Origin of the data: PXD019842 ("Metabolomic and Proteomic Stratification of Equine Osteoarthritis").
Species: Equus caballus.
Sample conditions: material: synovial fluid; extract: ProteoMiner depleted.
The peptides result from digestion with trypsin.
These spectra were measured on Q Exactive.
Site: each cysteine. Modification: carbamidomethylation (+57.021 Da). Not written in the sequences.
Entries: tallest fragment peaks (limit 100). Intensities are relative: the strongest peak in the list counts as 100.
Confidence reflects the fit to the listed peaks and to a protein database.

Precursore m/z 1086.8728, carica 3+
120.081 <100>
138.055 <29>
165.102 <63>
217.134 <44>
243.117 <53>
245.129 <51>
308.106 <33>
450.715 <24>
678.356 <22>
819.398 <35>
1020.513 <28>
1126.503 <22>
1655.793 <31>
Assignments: 120.08 = immonium F; 217.13 = int(PF-CO); 245.13 = int(PF); 308.11 = b2; 678.36 = y5; 819.40 = y13-H2O++; 1020.51 = y8; 1126.50 = b9; 1655.79 = y13
Top candidate: FCPDDIIHQPPVALPFVEYNEVIENFR (prob. 60%) / none of these (prob. 40%)
Observed mass: 3257.597 Da